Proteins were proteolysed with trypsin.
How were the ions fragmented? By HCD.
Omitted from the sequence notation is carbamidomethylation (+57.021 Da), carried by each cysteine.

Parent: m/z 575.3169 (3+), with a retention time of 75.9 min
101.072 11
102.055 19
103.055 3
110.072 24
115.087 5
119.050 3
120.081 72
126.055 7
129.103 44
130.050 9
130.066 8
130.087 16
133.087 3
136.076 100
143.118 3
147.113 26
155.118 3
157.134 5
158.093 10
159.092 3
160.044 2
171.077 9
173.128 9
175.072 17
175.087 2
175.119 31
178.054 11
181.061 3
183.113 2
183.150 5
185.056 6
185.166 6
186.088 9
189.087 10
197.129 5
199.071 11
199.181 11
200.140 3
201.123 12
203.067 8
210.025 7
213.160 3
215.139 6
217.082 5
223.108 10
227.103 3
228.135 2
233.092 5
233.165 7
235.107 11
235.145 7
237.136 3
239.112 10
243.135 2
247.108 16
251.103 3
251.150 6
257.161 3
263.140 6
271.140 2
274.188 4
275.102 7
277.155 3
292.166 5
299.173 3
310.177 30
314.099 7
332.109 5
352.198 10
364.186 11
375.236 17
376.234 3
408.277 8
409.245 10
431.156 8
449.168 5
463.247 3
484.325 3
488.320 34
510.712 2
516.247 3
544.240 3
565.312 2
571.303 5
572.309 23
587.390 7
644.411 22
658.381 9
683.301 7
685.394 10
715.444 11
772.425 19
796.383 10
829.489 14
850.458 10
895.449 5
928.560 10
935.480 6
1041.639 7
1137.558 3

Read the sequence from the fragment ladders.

The precursor, m/z 575.3169 with charge state 3+, has neutral mass 1722.929 Da.

Reading the y ions from the C-terminus, with water plus a proton (19.018) as the start:
y1 175.119: +156.101 = R
y2 274.188: +99.069 = V
y3 375.236: +101.048 = T
y4 488.320: +113.084 = L/I
y5 587.390: +99.070 = V
y6 644.411: +57.021 = G
y7 715.444: +71.033 = A
y8 829.489: +114.045 = N
y9 928.560: +99.071 = V
y10 1041.639: +113.079 = L/I
Whole peptide (MH+) minus the last y ion: 682.30 = a gap that this step does not resolve

The b series goes from the N-terminus, and its starting value is a proton (1.007):
b2 203.067: +202.060 = a gap that could be A + M, or D + S
b3 332.109: +129.042 = E
b ion 683.301: +351.192 = a gap that this step does not resolve
b ion 796.383: +113.082 = L/I
b ion 895.449: +99.066 = V
b ion 1137.558: +242.109 = a gap that could be E + L/I, or N + Q

What the steps support is (202.060 Da)E(351.192 Da)LVNAGVLTVR; they leave the rest open. L = Leu or Ile.

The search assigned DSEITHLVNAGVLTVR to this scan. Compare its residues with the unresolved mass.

- DS: calculated 202.059, observed 202.060
- ITH: calculated 351.191, observed 351.192
The whole peptide comes to 1722.926 Da, against 1722.929 measured.

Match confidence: very strong
Peak identities: 488.32 = y4+ | 175.12 = y1+ | 110.07 = imm(H) | 644.41 = y6+ | 102.06 = imm(E) | 175.07 = a2+ | 375.24 = y3+ | 829.49 = y8+ | 715.44 = y7+ | 928.56 = y9+ | 796.38 = b7+ | 158.09 = y1-NH3+ | 352.20 = int ITH | 203.07 = b2+ | 683.30 = b6+ | 314.10 = b3-H2O+ | 587.39 = y5+ | 1041.64 = y10+ | 185.06 = b2-H2O+ | 895.45 = b8+ | 332.11 = b3+ | 274.19 = y2+ | 1137.56 = b11+ | 257.16 = y2-NH3+ | 228.14 = int AGV